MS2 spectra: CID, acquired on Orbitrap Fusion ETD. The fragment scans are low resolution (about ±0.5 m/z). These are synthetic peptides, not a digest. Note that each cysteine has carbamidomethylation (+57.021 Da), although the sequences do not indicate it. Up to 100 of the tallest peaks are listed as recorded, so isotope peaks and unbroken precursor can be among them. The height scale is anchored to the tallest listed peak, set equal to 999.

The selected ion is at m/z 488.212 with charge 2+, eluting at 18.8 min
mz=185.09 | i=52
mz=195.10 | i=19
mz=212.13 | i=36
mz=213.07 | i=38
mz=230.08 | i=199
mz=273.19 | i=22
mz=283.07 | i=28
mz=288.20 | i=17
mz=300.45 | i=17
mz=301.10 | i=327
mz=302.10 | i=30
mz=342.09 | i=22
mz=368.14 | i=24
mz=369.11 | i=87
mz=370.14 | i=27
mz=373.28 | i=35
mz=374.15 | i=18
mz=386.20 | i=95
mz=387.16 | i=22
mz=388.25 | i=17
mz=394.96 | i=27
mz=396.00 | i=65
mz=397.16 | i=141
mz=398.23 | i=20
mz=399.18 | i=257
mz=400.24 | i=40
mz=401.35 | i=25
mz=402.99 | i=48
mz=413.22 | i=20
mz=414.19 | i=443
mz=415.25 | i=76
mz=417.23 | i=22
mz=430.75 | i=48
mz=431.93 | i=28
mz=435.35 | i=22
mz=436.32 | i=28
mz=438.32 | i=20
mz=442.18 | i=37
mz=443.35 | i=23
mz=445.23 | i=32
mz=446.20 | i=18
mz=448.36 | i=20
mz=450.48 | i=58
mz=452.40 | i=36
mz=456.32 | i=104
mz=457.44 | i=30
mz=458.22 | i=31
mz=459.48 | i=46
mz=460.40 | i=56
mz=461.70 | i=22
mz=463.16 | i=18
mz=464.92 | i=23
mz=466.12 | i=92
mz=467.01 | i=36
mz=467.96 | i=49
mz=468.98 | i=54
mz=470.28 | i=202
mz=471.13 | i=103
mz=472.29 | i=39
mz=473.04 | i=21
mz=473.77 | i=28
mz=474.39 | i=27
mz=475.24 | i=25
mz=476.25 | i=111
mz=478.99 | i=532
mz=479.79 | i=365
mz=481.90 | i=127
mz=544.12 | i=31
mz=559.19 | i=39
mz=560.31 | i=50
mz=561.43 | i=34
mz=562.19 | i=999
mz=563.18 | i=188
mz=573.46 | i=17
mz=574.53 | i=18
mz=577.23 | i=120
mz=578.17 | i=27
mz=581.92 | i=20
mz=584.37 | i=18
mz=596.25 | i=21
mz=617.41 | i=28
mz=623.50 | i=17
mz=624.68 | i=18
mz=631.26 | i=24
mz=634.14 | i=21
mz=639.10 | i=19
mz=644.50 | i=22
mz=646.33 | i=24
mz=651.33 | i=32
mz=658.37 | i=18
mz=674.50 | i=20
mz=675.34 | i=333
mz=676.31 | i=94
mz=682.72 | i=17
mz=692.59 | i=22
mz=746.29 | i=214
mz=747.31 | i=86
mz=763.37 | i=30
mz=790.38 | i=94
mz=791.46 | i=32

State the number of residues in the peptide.
9 residues long.

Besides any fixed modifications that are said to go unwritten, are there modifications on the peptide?
No, none to report.

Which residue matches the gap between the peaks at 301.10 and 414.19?
The difference is 113.09, which corresponds to leucine or isoleucine (L/I), residue mass 113.08.

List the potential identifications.
DNAIYGEHG [high, 99%]

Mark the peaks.
212.13 b2-H2O, 230.08 b2, 283.07 b3-H2O, 301.10 b3, 342.09 y3, 386.20 a4, 397.16 b4-NH3, 398.23 b4-NH3 13C, 399.18 y4, 400.24 y4 13C, 414.19 b4, 415.25 b4 13C, 478.99 p-H2O++, 560.31 b5-NH3, 562.19 y5, 563.18 y5 13C, 577.23 b5, 578.17 b5 13C, 675.34 y6, 676.31 y6 13C, 746.29 y7, 747.31 y7 13C, 763.37 b7

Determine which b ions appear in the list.
b2, b3, b4, b5 and b7.

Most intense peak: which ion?
m/z 562.19 = y5; the last 5 residues (YGEHG), charge 1+.

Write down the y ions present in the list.
y3, y4, y5, y6 and y7.

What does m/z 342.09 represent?
The peak at m/z 342.09 comes from y3, that is, the last 3 residues (EHG), charge 1+.